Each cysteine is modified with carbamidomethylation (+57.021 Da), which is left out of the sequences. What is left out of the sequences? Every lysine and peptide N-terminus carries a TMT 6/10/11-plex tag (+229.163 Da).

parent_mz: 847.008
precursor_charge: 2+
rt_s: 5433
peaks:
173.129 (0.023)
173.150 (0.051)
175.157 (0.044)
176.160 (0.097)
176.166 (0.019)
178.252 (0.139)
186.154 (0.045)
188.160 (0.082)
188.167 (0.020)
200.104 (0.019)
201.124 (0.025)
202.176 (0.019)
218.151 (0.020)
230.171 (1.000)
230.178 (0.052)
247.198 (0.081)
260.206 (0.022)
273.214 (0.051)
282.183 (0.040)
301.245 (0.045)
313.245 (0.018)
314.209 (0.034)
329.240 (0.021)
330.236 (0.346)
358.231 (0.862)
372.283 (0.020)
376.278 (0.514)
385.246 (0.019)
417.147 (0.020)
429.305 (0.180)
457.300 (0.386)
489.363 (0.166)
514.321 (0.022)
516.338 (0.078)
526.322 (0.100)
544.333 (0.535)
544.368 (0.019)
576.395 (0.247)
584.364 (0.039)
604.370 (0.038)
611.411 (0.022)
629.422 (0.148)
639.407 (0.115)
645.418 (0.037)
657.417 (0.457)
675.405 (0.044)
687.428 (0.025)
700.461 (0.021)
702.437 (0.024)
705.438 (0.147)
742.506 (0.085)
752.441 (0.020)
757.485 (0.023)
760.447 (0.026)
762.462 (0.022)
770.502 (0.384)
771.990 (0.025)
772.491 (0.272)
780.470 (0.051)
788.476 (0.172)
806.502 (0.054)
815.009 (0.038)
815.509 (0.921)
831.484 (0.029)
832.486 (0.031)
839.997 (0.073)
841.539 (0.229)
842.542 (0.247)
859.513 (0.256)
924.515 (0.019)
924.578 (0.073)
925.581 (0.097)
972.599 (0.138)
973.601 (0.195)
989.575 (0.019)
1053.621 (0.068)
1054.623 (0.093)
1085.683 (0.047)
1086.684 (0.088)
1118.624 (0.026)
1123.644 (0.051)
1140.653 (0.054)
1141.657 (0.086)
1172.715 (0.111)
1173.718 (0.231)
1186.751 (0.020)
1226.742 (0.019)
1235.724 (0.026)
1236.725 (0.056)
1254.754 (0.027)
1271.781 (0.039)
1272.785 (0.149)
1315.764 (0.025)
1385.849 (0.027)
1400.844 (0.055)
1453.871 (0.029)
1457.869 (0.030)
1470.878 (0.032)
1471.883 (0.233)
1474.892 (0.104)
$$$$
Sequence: QVSLLAM[+15.9949]ESIK
Certainty: confident, 99%
Elemental formula: C69[13C]8H135N15[15N]2O22S
Calculated mass: 1691.9897 Da
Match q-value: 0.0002
Organism: Desulfitobacterium hafniense
Order not shown by the fragments: none
Fragment annotation:
m/z 230.17: tag ion
m/z 358.23: b1
m/z 544.33: b3
m/z 376.28: y1
m/z 657.42: b4
m/z 457.30: b2
m/z 770.50: b5
m/z 330.24: a1
m/z 859.51: y6-CH4SO
m/z 842.54: b6 M+1
m/z 576.40: y3
m/z 841.54: b6
m/z 429.31: a2
m/z 788.48: y5-CH4SO
m/z 489.36: y2
m/z 629.42: a4
m/z 705.44: y4
m/z 972.60: y7-CH4SO
m/z 639.41: b4-H2O
m/z 1172.72: y9-CH4SO
m/z 526.32: b3-H2O
m/z 742.51: a5
m/z 516.34: a3
m/z 924.58: b7-CH4SO
m/z 1053.62: b8-CH4SO
m/z 1236.73: y9
m/z 1140.65: b9-CH4SO
m/z 1085.68: y8-CH4SO
m/z 1271.78: y10-CH4SO
m/z 815.01: p-CH4SO^2+
m/z 314.21: int SLL
m/z 201.12: int SL
m/z 687.43: y4-H2O
m/z 173.13: int SL-CO
m/z 385.25: int SLLA

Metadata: Species of origin: Desulfitobacterium hafniense DCB-2. Recorded for this sample: strain: DCB-2; material: cells; extract: OFF-Gel peptide fraction; fraction: 07. Cleavage enzyme: trypsin. Peptides were fragmented with HCD and the spectra were recorded on Orbitrap Fusion Lumos.